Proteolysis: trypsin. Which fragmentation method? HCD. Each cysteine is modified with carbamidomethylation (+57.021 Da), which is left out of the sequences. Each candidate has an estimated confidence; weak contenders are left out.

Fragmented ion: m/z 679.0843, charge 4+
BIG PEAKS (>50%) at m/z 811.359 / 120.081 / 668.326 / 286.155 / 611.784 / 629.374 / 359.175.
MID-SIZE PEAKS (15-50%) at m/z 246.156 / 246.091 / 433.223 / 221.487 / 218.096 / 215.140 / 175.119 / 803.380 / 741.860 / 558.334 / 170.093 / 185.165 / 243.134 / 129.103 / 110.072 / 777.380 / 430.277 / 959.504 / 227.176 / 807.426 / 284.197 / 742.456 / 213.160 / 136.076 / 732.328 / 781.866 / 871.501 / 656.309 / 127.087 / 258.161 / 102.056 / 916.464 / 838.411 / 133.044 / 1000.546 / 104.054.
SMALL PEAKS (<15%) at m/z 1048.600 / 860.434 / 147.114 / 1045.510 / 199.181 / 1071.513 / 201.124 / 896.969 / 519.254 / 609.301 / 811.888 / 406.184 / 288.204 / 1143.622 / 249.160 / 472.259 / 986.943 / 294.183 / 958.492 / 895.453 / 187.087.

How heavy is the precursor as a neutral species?
It comes to 2712.308 Da, via (m/z − 1.00728) × 4.

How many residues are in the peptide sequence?
Peptide length = 25 residues.

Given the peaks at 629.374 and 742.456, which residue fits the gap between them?
A difference of 113.082 is observed; it matches leucine or isoleucine (L/I), residue mass 113.084.

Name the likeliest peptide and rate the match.
- HPDGRPTGDAFALFACEELAQAALR 99%

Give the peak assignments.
{"F immonium": 120.081, "b13++": 668.326, "b12++": 611.784, "y6": 629.374, "y1": 175.119, "b14++": 741.860, "y5": 558.334, "H immonium": 110.072, "b15++": 777.380, "y4": 430.277, "y7": 742.456, "y8": 871.501, "E immonium": 102.056, "C(cam) immonium": 133.044, "y9": 1000.546, "y2": 288.204}

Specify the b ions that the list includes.
b12, b13, b14 and b15.

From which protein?
Epithelial splicing regulatory protein 2 (ESRP2, Q9H6T0), residues 396 to 420.

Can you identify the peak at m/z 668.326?
m/z: 668.326 | Ion: b13++ | Description: the first 13 residues (HPDGRPTGDAFAL), charge 2+